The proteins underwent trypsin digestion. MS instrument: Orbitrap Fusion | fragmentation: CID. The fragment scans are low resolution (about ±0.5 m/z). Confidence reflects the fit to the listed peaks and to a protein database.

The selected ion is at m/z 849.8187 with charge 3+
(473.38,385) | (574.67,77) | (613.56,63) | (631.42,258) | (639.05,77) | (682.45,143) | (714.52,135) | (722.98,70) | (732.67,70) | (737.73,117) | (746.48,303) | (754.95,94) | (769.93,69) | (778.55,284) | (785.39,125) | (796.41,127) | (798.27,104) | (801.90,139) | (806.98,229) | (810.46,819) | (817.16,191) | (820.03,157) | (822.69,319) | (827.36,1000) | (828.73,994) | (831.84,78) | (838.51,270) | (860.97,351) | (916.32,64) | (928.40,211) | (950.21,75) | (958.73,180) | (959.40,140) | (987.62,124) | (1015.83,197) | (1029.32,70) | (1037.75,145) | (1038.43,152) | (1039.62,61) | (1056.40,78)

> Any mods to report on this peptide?
Yes (a TMT 6/10/11-plex tag on the N-terminus, a TMT 6/10/11-plex tag on K1, oxidation on M6 and a TMT 6/10/11-plex tag on K17).

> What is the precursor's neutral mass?
From (m/z − 1.00728) × 3 we get 2546.434 Da.

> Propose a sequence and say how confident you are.
* (tmt)-K(tmt)TEVVM(ox)NSQQTPVGTPK(tmt) (confidence 99%)

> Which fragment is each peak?
473.38 y2 | 631.42 y4 | 639.05 b7^2 | 682.45 b8^2 | 746.48 b9^2 | 810.46 b10^2 | 827.36 y6 | 860.97 b11^2 | 928.40 y7 | 959.40 b13^2 | 987.62 b14^2 or a5 | 1056.40 y8

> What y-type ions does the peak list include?
y2, y4, y6, y7 and y8.

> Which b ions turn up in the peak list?
b7, b8, b9, b10, b11 and b13.

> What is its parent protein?
Paralemmin-1 (PALM, O75781), residues 131 to 147.

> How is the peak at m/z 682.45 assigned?
The identity of the m/z 682.45 peak is b8^2: the first 8 residues (KTEVVMNS), charge 2+.